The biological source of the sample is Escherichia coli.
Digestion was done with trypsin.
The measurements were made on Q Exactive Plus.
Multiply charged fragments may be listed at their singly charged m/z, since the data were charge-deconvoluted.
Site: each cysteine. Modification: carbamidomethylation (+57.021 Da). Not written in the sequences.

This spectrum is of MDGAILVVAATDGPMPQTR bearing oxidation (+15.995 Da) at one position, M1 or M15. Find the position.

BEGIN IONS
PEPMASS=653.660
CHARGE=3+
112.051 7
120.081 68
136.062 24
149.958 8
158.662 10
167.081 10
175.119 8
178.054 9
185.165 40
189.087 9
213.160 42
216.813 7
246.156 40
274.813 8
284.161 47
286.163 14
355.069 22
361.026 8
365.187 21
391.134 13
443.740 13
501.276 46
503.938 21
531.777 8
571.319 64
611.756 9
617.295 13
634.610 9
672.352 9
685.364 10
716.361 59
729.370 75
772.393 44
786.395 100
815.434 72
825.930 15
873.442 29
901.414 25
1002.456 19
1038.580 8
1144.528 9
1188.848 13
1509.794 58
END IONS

There is a fit between y6 at 729.370, y7 at 786.395 and b8 at 815.434 and M1, and none between y6 at 729.370, y7 at 786.395 and b8 at 815.434 and M15. With the modification at M1, the peptide reads M(+15.99)DGAILVVAATDGPMPQTR.

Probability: 99%
What each peak is: 175.12: y1 | 185.17: int. LV-CO | 213.16: int. LV | 365.19: y6++ | 391.13: b4 | 501.28: y4 | 617.30: b6 | 716.36: b7 | 729.37: y6 | 786.40: y7 | 815.43: b8 | 901.41: y8 | 1002.46: y9 | 1144.53: y11